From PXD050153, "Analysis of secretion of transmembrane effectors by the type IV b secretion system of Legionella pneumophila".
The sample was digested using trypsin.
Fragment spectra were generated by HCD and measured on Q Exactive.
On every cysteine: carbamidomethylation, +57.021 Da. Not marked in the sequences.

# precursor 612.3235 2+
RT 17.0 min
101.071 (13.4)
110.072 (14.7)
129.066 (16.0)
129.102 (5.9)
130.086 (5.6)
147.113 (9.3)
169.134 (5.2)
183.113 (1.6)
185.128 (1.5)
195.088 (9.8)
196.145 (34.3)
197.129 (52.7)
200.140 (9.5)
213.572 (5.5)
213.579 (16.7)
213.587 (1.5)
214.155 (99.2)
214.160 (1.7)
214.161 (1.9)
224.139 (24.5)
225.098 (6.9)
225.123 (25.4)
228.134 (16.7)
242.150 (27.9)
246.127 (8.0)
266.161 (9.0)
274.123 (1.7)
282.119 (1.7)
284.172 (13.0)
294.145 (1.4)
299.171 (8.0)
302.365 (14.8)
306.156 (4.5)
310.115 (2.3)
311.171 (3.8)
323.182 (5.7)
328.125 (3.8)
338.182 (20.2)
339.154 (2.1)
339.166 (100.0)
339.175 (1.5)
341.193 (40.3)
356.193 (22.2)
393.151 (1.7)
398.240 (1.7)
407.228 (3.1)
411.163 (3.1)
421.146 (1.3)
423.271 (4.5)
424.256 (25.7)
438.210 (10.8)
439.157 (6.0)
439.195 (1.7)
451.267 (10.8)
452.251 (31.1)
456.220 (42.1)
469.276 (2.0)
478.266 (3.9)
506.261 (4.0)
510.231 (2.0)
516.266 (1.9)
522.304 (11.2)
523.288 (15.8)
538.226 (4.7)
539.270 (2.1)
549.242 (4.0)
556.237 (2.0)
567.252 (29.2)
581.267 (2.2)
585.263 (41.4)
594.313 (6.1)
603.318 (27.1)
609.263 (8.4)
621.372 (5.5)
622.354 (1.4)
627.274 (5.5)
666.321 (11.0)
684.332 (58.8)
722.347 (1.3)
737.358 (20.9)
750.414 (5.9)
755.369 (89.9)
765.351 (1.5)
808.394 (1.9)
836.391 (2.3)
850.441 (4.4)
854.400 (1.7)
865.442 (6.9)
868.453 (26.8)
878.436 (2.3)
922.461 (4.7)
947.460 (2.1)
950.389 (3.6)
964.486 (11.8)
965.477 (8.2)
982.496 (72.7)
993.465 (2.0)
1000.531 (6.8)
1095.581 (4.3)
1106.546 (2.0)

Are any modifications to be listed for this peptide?
Yes, the peptide bears deamidation on N8.

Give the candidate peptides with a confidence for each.
1) QINLAVEN[Deamidated]GHK: high, 99%

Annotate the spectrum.
- a1, 101.071
- imm H, 110.072
- y1-H2O, 129.102
- y1-NH3, 130.086
- y1, 147.113
- int. LA, 185.128
- int. GH, 195.088
- int. IN-CO, 200.140
- a2, 214.155
- b2-H2O, 224.139
- b2-NH3, 225.123
- int. IN, 228.134
- b2, 242.150
- y2-H2O, 266.161
- y2, 284.172
- int. NLA, 299.171
- int. N[Deamidated]GH, 310.115
- y3-H2O, 323.182
- b3-H2O, 338.182
- b3-NH3, 339.166
- y3, 341.193
- b3, 356.193
- int. NLAV, 398.240
- y4-H2O, 438.210
- int. EN[Deamidated]GH, 439.157
- y4-NH3, 439.195
- b4-H2O, 451.267
- b4-NH3, 452.251
- y4, 456.220
- b4, 469.276
- b5-H2O, 522.304
- b5-NH3, 523.288
- b10++, 539.270
- y5-H2O, 567.252
- y5, 585.263
- p-H2O++, 603.318
- b6-H2O, 621.372
- b6-NH3, 622.354
- y6-H2O, 666.321
- y6, 684.332
- y7-H2O, 737.358
- b7-H2O, 750.414
- y7, 755.369
- y8-H2O, 850.441
- b8-H2O, 865.442
- y8, 868.453
- b9-H2O, 922.461
- y9-H2O, 964.486
- y9-NH3, 965.477
- y9, 982.496
- y10, 1095.581

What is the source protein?
Phasin family protein (JBK99_07260, A0AAN5Q3Q8), residues 76 to 86 (not unique: other genes encoding it, 4).

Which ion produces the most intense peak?
m/z 339.166 is due to b3-NH3, that is, the first 3 residues (QIN), charge 1+ after loss of ammonia.

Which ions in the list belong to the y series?
y1, y2, y3, y4, y5, y6, y7, y8, y9 and y10.

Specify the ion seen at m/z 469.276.
What appears at m/z 469.276 is b4, namely the first 4 residues (QINL), charge 1+.